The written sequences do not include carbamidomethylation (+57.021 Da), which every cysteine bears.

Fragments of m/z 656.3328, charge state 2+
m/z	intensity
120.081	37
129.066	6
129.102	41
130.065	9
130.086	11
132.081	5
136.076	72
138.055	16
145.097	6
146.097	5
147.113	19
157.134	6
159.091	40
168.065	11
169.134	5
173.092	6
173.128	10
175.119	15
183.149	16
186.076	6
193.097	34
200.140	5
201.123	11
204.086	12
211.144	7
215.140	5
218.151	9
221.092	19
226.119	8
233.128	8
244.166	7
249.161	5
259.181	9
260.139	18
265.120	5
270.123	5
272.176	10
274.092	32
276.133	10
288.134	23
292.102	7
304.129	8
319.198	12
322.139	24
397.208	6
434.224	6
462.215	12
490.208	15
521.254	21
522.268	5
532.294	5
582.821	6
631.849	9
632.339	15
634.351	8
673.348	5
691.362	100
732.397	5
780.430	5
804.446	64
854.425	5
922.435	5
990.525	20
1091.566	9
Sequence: GYTWIGISDTAK (0.99)
Mods: none; Calculated monoisotopic mass: 1310.6507 Da; Mass error: +0.3 ppm; Intensity explained: 63%; Neutral mass: 1310.651 Da; Residues whose order the peaks leave open: G1-Y2, G6-I7
Marked peaks: y1-18 = 129.102, y1-17 = 130.086, Imm-Y = 136.076, TA-28 internal = 145.097, y1 = 147.113, Imm-W = 159.091, TA internal = 173.092, a2 = 193.097, y2-18 = 200.140, y2-17 = 201.123, y2 = 218.151, b2 = 221.092, TW-28 internal = 260.139, YT internal = 265.120, TW-18 internal = 270.123, TW internal = 288.134, b3-18 = 304.129, y3 = 319.198, b3 = 322.139, y4 = 434.224, b4-18 = 490.208, y5 = 521.254, y7-18 = 673.348, y7 = 691.362, y8 = 804.446, y9 = 990.525, y10 = 1091.566

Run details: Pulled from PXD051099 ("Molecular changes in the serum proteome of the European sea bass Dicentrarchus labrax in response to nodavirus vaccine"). Sample species: Dicentrarchus labrax. Sample conditions: material: blood serum. Proteolysis: trypsin. Instrument of acquisition: Orbitrap Exploris 480.